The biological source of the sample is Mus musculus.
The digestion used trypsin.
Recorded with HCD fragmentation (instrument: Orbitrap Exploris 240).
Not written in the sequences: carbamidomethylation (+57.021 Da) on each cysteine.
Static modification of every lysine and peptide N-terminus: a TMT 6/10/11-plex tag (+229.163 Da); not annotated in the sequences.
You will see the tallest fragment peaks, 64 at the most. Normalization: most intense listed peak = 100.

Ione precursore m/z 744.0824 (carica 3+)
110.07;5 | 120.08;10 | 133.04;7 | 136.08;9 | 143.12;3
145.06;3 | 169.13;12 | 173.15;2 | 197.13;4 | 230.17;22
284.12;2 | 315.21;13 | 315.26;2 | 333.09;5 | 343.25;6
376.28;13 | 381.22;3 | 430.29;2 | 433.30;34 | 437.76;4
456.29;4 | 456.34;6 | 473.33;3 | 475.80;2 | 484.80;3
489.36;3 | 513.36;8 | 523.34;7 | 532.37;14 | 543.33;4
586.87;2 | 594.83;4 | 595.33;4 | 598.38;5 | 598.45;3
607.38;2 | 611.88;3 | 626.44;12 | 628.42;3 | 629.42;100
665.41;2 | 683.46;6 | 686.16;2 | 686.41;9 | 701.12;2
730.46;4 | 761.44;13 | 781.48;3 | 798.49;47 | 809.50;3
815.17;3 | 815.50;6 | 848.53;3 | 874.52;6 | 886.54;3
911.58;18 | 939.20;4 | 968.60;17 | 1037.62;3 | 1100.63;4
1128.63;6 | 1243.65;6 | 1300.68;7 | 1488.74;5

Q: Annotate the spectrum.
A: 376.28 (y1 +K), 433.30 (y2 +G), 532.37 (y3 +V), 629.42 (y4 +P), 315.21 (y4++), 343.25 (b1 +I), 456.34 (b2 +L), 513.36 (b3 +G), 626.44 (b4 +L), 683.46 (b5 +G), 798.49 (b6 +D), 911.58 (b7 +L), 968.60 (b8 +G), 1128.63 (b9 +C), 1243.65 (b10 +N[Deamidated]), 1300.68 (b11 +G), 1488.74 (b13 +MG), 315.26 (a1), 598.45 (a4), 1100.63 (a9), 169.13 (internal-PV-CO), 197.13 (internal-PV), 333.09 (internal-GCN[Deamidated]), 133.04 (Imm-C(cam)), 230.17 (cleaved tag)

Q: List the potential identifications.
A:
  ILGLGDLGCN[Deamidated]GMGIPVGK | near certain, 99%